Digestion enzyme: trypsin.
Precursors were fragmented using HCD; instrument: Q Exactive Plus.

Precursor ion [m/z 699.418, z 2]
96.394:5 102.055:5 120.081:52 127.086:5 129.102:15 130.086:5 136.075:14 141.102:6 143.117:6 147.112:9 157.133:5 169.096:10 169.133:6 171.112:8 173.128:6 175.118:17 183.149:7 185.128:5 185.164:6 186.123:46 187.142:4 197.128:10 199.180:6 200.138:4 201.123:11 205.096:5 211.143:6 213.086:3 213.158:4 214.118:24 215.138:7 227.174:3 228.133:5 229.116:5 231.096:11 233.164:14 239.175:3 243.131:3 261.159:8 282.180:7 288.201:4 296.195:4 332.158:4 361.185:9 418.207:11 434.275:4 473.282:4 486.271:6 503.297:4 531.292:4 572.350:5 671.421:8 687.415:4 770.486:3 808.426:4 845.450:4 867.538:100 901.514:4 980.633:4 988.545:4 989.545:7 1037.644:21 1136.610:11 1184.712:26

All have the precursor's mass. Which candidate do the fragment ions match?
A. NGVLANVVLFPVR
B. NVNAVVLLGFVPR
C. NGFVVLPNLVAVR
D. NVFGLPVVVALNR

D, peptide NVFGLPVVVALNR. b and y ions matched in the spectrum: 1 for A, 3 for B, 4 for C and 13 for D.

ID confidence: confident
Peak labels: imm F at 120.081, int GL-CO at 143.117, int AL-CO at 157.133, int PV-CO at 169.133, int GL at 171.112, y1 at 175.118, int LP-CO at 183.149, int AL at 185.128, a2 at 186.123, int PV at 197.128, int LN-CO at 200.138, int FG at 205.096, int LP at 211.143, b2 at 214.118, int LN at 228.133, int PVV at 296.195, b3 at 361.185, b4 at 418.207, y8++ at 434.275, y4 at 473.282, a5 at 503.297, b5 at 531.292, y5 at 572.350, y6 at 671.421, y7 at 770.486, y8 at 867.538, y10 at 1037.644, y11 at 1184.712